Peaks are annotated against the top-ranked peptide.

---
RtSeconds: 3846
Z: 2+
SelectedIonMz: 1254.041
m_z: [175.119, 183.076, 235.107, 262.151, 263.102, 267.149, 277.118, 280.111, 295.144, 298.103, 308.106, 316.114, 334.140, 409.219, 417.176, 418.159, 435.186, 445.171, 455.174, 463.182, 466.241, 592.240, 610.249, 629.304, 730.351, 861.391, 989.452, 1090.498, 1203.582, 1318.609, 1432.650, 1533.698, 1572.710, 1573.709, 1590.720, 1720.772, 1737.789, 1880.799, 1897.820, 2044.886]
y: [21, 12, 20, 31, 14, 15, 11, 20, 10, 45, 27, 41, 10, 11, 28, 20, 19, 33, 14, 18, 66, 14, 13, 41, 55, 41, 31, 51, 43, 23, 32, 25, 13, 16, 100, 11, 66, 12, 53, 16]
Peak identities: 175.119 y_1, 183.076 b_2-H2O, 235.107 internal FS, 262.151 y_2, 263.102 internal DF, 267.149 internal FF-CO, 280.111 internal FC(cam)-CO, 295.144 internal FF, 298.103 b_3-H2O, 308.106 internal FC(cam), 316.114 b_3, 334.140 internal ADF, 409.219 y_3, 435.186 a_4, 445.171 b_4-H2O, 455.174 internal FFC(cam), 463.182 b_4, 466.241 y_4, 592.240 b_5-H2O, 610.249 b_5, 629.304 y_5, 730.351 y_6, 861.391 y_7, 989.452 y_8, 1090.498 y_9, 1203.582 y_10, 1318.609 y_11, 1432.650 y_12, 1533.698 y_13, 1572.710 y_14-H2O, 1573.709 y_14-H2O M+1, 1590.720 y_14, 1720.772 y_15-NH3, 1737.789 y_15, 1880.799 y_16-NH3, 1897.820 y_16, 2044.886 y_17
Hits:
1) EADFFC(cam)FGTNDLTQMTYGFSR, probability 99%
Mods: carbamidomethylation on C6
Formula: C111H155N27O36S2
Calculated monoisotopic mass: 2506.0569 Da
Matched intensity: 95%
Protein: Pyruvate, phosphate dikinase (ppdK, A0AAQ2UFV3)
Residues: 763-783
Organism: Roseburia intestinalis
Observed mass: 2506.067 Da

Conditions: Sample from Roseburia intestinalis L1-82. Sample details: strain: L1-82; genome: PRJNA30005; medium: YCFA with 0.5% glucose; time: mid-exponential phase. The proteins were cleaved with trypsin. Fragmentation was carried out by HCD, with Q Exactive as the instrument.